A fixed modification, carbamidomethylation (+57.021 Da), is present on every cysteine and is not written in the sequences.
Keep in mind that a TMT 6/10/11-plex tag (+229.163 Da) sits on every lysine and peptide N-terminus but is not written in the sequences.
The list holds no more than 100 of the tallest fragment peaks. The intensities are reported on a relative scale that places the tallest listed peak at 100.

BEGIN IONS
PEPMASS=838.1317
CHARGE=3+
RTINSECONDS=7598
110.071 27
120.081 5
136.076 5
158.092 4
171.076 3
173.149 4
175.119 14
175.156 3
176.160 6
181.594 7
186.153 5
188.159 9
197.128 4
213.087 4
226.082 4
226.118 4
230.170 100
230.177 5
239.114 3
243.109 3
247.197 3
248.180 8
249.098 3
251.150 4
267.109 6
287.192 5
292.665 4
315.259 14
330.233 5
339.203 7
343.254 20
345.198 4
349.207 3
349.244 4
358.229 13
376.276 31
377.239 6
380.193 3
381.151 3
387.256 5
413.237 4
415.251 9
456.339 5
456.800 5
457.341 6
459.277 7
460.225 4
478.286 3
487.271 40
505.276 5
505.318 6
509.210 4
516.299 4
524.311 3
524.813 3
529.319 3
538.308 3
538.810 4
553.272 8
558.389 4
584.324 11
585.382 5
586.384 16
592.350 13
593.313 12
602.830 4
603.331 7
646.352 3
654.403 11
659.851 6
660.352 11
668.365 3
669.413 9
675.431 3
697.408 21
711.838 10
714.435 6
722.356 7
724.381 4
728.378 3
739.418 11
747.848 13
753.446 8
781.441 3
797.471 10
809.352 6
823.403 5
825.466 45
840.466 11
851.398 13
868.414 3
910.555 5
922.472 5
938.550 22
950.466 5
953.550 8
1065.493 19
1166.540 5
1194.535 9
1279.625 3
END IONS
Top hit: QEPIQLHENQILTFSEK (confidence 99%)
Formula: C107[13C]8H184N26[15N]2O34 | Precursor mass error: -0.2 ppm | Intensity explained: 50% | Backbone bonds with an ion: 15 of 16 | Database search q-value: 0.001 | Source protein: Carbonic anhydrase 4 (CA4, A0A8D1G474) | Termini: one end was not made by the enzyme | Order taken from the database: Q10-I11
Fragment ions: 110.071 [imm H], 120.081 [imm F], 230.170 [tag ion], 330.233 [a1+], 339.203 [int(PIQ)], 358.229 [b1+], 376.276 [y1+], 380.193 [int(LHE)], 381.151 [int(HEN)], 459.277 [a2+], 487.271 [b2+], 505.318 [y2+], 509.210 [int(HENQ)], 524.813 [y7-H2O++], 538.308 [b7++], 538.810 [b7++ iso1], 584.324 [b3+], 592.350 [y3+], 602.830 [b8++], 646.352 [y9-NH3++], 659.851 [b9++], 669.413 [a4+], 697.408 [b4+], 739.418 [y4+], 797.471 [a5+], 825.466 [b5+], 840.466 [y5+], 910.555 [a6+], 938.550 [b6+], 953.550 [y6+]

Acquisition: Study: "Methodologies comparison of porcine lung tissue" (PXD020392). Sample source (organism): Sus scrofa domesticus. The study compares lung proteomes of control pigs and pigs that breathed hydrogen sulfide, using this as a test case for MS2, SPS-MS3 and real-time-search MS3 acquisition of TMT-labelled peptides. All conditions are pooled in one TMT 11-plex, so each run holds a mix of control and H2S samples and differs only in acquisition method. The sample: material: lung tissue; tmt mix: control and hydrogen sulfide inhalation lung samples; fraction: fraction 4. The digest was prepared with trypsin. Mass spectrometer Orbitrap Fusion Lumos, fragmentation HCD.